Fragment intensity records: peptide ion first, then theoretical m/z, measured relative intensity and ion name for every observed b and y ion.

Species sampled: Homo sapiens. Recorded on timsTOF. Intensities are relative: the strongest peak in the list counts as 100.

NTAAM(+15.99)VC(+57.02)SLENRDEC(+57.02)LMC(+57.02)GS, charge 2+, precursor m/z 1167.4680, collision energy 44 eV
(323.102,82) "y3"
(454.142,80) "y4"
(567.227,100) "y5"
(604.276,79) "b6"
(727.257,46) "y6"
(1607.679,40) "b14"

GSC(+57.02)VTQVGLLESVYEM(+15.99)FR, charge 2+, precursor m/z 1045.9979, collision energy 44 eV
(505.208,81) "b5"
(598.265,99) "y4"
(633.266,59) "b6"
(732.334,61) "b7"
(761.329,98) "y5"
(902.440,66) "b9"
(947.429,74) "y7"
(1015.524,40) "b10"
(1076.472,75) "y8"
(1144.567,78) "b11"
(1359.661,65) "y11"
(1458.730,100) "y12"

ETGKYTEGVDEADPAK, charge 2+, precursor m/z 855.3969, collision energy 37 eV
(231.098,41) "b2"
(315.203,50) "y3"
(416.214,88) "b4"
(430.230,88) "y4"
(501.267,36) "y5"
(579.277,60) "b5"
(630.309,100) "y6"
(745.336,41) "y7"
(844.405,50) "y8"
(901.426,34) "y9"
(965.457,33) "b9"
(1080.484,25) "b10"
(1131.516,28) "y11"
(1280.564,45) "b12"
(1395.591,56) "b13"

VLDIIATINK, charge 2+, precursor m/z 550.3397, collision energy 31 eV
(213.160,12) "b2"
(261.156,9) "y2"
(328.187,37) "b3"
(374.240,8) "y3"
(441.271,4) "b4"
(475.287,22) "y4"
(546.325,58) "y5"
(554.355,9) "b5"
(625.392,10) "b6"
(659.409,100) "y6"
(772.493,17) "y7"
(839.524,9) "b8"
(887.520,68) "y8"
(1000.604,13) "y9"

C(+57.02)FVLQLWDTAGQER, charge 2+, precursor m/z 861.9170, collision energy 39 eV
(308.106,71) "b2"
(407.175,100) "b3"
(489.242,64) "y4"
(520.259,32) "b4"
(560.279,91) "y5"
(648.317,22) "b5"
(661.326,61) "y6"
(761.401,39) "b6"
(776.353,57) "y7"
(947.481,63) "b7"
(962.433,78) "y8"
(1062.508,25) "b8"
(1075.517,29) "y9"
(1203.575,23) "y10"
(1234.593,23) "b10"
(1316.659,82) "y11"

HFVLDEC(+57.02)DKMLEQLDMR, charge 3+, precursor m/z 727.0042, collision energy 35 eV
(285.135,49) "b2"
(306.159,100) "y2"
(384.203,31) "b3"
(396.189,21) "y6++"
(421.186,58) "y3"
(497.287,35) "b4"
(518.252,35) "y8++"
(534.270,29) "y4"
(572.758,22) "b9++"
(582.299,42) "y9++"
(612.314,31) "b5"
(638.278,31) "b10++"
(639.813,30) "y10++"
(662.329,24) "y5"
(694.820,32) "b11++"
(719.828,17) "y11++"
(741.357,44) "b6"
(759.342,32) "b12++"
(784.349,42) "y12++"
(791.372,95) "y6"
(823.371,26) "b13++"
(841.863,62) "y13++"
(898.405,34) "y14++"
(901.387,27) "b7"
(904.456,39) "y7"
(937.427,28) "b15++"
(947.939,58) "y15++"
(1016.414,12) "b8"
(1021.473,36) "y16++"
(1035.496,26) "y8"
(1144.509,18) "b9"
(1163.591,16) "y9"
(1278.618,13) "y10"
(1388.634,13) "b11"

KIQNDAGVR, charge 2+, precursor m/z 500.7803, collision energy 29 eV
(242.186,8) "b2"
(274.187,8) "y2"
(331.209,7) "y3"
(370.245,8) "b3"
(402.246,77) "y4"
(484.288,6) "b4"
(517.273,10) "y5"
(599.315,13) "b5"
(631.316,36) "y6"
(670.352,11) "b6"
(727.373,7) "b7"
(759.374,100) "y7"
(826.442,6) "b8"
(872.458,39) "y8"

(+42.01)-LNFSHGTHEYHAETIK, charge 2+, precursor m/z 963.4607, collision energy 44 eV
(270.145,48) "b2"
(361.245,42) "y3"
(417.213,69) "b3"
(490.287,34) "y4"
(561.324,100) "y5"
(641.304,92) "b5"
(698.326,50) "b6"
(698.383,56) "y6"
(799.373,65) "b7"
(861.446,64) "y7"
(936.432,100) "b8"
(990.489,64) "y8"
(1065.475,29) "b9"
(1228.538,65) "b10"
(1285.617,38) "y11"
(1365.597,72) "b11"

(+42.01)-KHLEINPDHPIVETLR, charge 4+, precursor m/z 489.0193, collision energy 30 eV
(288.203,20) "y2"
(308.172,17) "b2"
(389.216,49) "b6++"
(389.251,60) "y3"
(414.253,78) "y7++"
(421.256,27) "b3"
(482.782,50) "y8++"
(518.293,24) "y4"
(540.296,38) "y9++"
(550.298,48) "b4"
(563.786,28) "b9++"
(588.822,29) "y10++"
(612.312,42) "b10++"
(617.362,83) "y5"
(645.844,47) "y11++"
(663.382,20) "b5"
(718.388,25) "b12++"
(730.446,26) "y6"
(777.425,21) "b6"
(827.499,100) "y7"
(964.557,22) "y8"
(989.505,27) "b8"
(1079.584,19) "y9"
(1176.637,12) "y10"

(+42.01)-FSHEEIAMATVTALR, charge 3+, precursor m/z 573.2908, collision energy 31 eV
(336.635,39) "b5++"
(359.240,41) "y3"
(393.177,62) "b6++"
(414.177,11) "b3"
(460.288,82) "y4"
(494.216,36) "b8++"
(543.220,27) "b4"
(559.356,100) "y5"
(588.326,33) "y11++"
(660.404,34) "y6"
(672.262,62) "b5"
(731.441,27) "y7"
(785.346,38) "b6"
(856.384,83) "b7"
(862.482,45) "y8"
(987.424,35) "b8"
(1058.461,18) "b9"

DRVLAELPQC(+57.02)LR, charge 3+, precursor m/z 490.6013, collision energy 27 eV
(337.176,91) "y5++"
(371.204,100) "b3"
(448.234,59) "y3"
(484.288,28) "b4"
(555.325,42) "b5"
(576.292,48) "y4"
(673.345,62) "y5"
(684.367,77) "b6"
(786.429,30) "y6"
(797.452,57) "b7"

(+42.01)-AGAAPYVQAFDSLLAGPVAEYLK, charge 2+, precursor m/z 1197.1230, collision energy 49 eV
(242.114,32) "b3"
(260.197,52) "y2"
(313.151,21) "b4"
(410.203,24) "b5"
(423.260,28) "y3"
(552.303,99) "y4"
(573.267,44) "b6"
(623.340,70) "y5"
(672.335,63) "b7"
(800.394,41) "b8"
(819.461,95) "y7"
(871.431,34) "b9"
(876.483,100) "y8"
(947.520,73) "y9"
(1018.499,44) "b10"
(1060.604,55) "y10"
(1133.526,24) "b11"
(1173.688,19) "y11"
(1220.558,32) "b12"
(1260.720,21) "y12"
(1333.642,17) "b13"
(1375.747,39) "y13"
(1446.726,11) "b14"
(1517.763,23) "b15"
(1522.815,19) "y14"
(1574.785,14) "b16"
(1593.852,24) "y15"